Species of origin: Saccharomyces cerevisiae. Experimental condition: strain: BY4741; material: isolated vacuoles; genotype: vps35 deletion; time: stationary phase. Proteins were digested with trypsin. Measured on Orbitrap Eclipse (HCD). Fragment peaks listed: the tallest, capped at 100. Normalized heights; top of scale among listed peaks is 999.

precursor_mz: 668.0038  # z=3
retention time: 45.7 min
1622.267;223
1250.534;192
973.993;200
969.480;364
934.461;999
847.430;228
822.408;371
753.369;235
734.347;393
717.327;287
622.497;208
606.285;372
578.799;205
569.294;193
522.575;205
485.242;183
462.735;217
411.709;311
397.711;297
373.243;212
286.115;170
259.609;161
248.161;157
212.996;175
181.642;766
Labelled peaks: y2 +TK = 248.161 | y5 +GDW = 606.285 | y6 +Q = 734.347 | y7 +I = 847.430 | y8 +S = 934.461 | b7 = 822.408 | b7^2 = 411.709 | b8 +F = 969.480 | b8^2 = 485.242 | y6-NH3 = 717.327
Sequences that fit:
1. KDHLDNVFVSIQGDWTK (0.90)
Mods: none | Chemical formula: C90H136N24O28 | Mass error: -3.0 ppm | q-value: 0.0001 | Taxon: Saccharomyces cerevisiae | Neutral mass: 2000.990 Da | Stretches of unproven order: K1-V7, G13-W15, T16-K17